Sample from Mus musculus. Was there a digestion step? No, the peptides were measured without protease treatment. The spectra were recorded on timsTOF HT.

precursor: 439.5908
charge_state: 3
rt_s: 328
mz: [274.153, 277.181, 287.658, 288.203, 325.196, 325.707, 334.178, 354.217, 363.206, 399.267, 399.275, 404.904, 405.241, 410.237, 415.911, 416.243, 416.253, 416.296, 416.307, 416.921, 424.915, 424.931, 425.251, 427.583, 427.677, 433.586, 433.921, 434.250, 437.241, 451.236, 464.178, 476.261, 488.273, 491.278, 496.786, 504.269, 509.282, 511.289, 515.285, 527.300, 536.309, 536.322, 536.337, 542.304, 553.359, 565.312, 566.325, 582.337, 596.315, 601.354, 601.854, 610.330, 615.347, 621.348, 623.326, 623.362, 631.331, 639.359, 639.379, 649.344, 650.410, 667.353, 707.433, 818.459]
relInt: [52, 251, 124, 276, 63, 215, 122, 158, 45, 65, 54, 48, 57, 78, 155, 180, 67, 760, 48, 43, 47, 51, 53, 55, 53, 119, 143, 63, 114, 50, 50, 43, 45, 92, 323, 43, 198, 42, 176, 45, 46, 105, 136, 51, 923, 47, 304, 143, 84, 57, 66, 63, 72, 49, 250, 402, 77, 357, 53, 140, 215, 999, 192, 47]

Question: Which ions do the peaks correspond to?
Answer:
288.203: y2 +LR
416.296: y3 +K
553.359: y4 +H
277.181: y4^2
650.410: y5 +P
325.707: y5^2
707.433: y6 +G
354.217: y6^2
496.786: y9^2 +PST
623.362: y11^2 +PR
415.911: y11^3
325.196: b3 +APR
509.282: b5 +PS
610.330: b6 +T
667.353: b7 +G
334.178: b7^2
451.236: b9^2 +PH
515.285: b10^2 +K
399.275: y3-17
536.337: y4-17
488.273: y9-17^2
566.325: y10-17^2
491.278: b5-18
649.344: b7-18
582.337: a6
639.359: a7
433.586: parent-18^3
433.921: parent-17^3
596.315: internal-PRPSTG
416.243: y11^3 M+1

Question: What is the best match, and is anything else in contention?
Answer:
1) APRPSTGPHKLR | confident